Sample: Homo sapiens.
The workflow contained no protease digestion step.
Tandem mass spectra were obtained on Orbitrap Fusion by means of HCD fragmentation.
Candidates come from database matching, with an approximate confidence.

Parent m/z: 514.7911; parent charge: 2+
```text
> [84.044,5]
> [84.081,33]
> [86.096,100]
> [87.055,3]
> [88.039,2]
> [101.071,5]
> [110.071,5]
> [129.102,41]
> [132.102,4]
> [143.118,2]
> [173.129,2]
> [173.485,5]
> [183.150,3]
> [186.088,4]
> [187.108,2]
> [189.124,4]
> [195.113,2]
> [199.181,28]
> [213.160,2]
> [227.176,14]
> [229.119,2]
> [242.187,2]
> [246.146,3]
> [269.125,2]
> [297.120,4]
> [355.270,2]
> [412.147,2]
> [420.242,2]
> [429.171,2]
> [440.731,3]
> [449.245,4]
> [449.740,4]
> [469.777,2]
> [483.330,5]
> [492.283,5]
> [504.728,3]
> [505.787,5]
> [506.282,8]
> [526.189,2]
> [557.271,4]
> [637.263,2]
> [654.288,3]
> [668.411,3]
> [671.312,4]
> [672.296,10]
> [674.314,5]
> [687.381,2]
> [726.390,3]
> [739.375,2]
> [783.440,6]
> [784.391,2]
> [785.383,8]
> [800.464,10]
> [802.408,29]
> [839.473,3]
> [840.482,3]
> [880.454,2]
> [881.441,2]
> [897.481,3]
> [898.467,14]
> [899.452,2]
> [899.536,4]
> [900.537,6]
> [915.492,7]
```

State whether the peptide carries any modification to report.
None to report.

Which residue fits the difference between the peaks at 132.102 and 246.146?
Taking the difference yields 114.044, in agreement with asparagine (N), residue mass 114.043.

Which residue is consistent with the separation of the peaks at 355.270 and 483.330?
Difference 128.060, in line with glutamine (Q) (residue mass 128.059).

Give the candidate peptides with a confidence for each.
LLKQGQDNL
Estimated confidence: 99%
Next best: n/a

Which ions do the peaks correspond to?
imm Q-NH3 = 84.044, imm K-NH3 = 84.081, imm L/I = 86.096, imm N = 87.055, imm D = 88.039, imm Q = 101.071, y1 = 132.102, internal-QG = 186.088, a2 = 199.181, b2 = 227.176, y2-NH3 = 229.119, internal-LK = 242.187, y2 = 246.146, b3 = 355.270, internal-QGQD = 429.171, b8-NH3²⁺ = 440.731, b8²⁺ = 449.245, y8-NH3²⁺ = 449.740, b4 = 483.330, precursor-H2O²⁺ = 505.787, precursor-NH3²⁺ = 506.282, b6 = 668.411, y6 = 674.314, b7 = 783.440, y7-H2O = 784.391, y7-NH3 = 785.383, y7 = 802.408, b8-NH3 = 880.454, b8 = 897.481, y8-NH3 = 898.467, y8 = 915.492

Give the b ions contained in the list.
b2, b3, b4, b6, b7 and b8.